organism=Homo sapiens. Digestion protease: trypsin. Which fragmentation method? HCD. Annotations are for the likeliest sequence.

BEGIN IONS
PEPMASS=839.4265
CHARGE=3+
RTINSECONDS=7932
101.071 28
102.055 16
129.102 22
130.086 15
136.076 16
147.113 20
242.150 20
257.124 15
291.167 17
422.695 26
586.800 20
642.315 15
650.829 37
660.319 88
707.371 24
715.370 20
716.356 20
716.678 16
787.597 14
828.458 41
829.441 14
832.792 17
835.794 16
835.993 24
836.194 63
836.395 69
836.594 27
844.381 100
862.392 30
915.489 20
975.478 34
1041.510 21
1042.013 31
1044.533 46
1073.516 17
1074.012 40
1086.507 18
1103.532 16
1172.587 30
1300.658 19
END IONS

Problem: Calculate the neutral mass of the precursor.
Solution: 2515.258 Da. Working: subtract the proton mass 1.00728 from the m/z, then multiply by 3.

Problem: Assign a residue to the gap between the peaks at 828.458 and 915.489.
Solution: gap=87.031; residue=serine (S); residue mass=87.032

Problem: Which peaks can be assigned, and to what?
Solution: {"y1": 147.113, "y6": 660.319, "y7": 862.392, "y8": 975.478, "y9": 1103.532, "b7": 715.370, "b8": 828.458, "b9": 915.489, "b10": 1044.533, "b11": 1172.587, "b11 2+": 586.800, "b12": 1300.658, "b12 2+": 650.829, "b13 2+": 707.371, "y1-H2O": 129.102, "y1-NH3": 130.086, "y6-H2O": 642.315, "y7-H2O": 844.381, "y7-H2O 2+": 422.695, "y9-NH3": 1086.507, "y14-NH3 2+": 836.395, "int QL": 242.150, "int QQ": 257.124, "immonium Q": 101.071, "immonium E": 102.055}

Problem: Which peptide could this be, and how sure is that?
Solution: TTGARVELSEQQLQLW[+15.9949]PSDVDK
How sure: 90%

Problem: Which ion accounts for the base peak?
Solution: What appears at m/z 844.381 is y7-H2O, namely the last 7 residues (WPSDVDK), charge 1+ after loss of water.

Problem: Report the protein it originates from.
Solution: 2',3'-cyclic-nucleotide 3'-phosphodiesterase (CNP, P09543), residues 295 to 316.

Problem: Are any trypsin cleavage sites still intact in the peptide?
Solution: Missed cleavage count: 1; located after R5.